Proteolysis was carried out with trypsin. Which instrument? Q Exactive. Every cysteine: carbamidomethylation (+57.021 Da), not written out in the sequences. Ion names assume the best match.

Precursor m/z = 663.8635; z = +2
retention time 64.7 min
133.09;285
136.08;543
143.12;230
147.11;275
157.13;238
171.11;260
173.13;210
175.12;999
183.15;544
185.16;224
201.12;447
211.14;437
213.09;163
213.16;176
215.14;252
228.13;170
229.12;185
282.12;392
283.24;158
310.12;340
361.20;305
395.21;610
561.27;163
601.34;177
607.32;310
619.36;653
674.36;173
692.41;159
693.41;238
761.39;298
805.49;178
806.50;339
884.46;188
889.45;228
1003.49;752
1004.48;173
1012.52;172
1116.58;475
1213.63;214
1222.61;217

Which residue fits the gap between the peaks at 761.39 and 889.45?
For a gap of 128.06, the match is glutamine (Q), with residue mass 128.06.

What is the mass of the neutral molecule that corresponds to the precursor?
Multiplying (m/z − 1.00728) by 2 gives a neutral mass of 1325.712 Da.

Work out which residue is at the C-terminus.
R, that is, arginine.

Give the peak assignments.
| m/z | ion |
|---|---|
| 175.12 | y(1) +R |
| 361.20 | y(2) +W |
| 561.27 | y(4) +AE |
| 674.36 | y(5) +L |
| 761.39 | y(6) +S |
| 889.45 | y(7) +Q |
| 1003.49 | y(8) +N |
| 1116.58 | y(9) +L |
| 1213.63 | y(10) +P |
| 607.32 | y(10)++ |
| 211.14 | b(2) +IP |
| 183.15 | a(2) |

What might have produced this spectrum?
IPLNQSLAEWR
Est. probability: 99%

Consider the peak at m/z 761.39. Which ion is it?
m/z 761.39 is y(6): the last 6 residues (SLAEWR), charge 1+.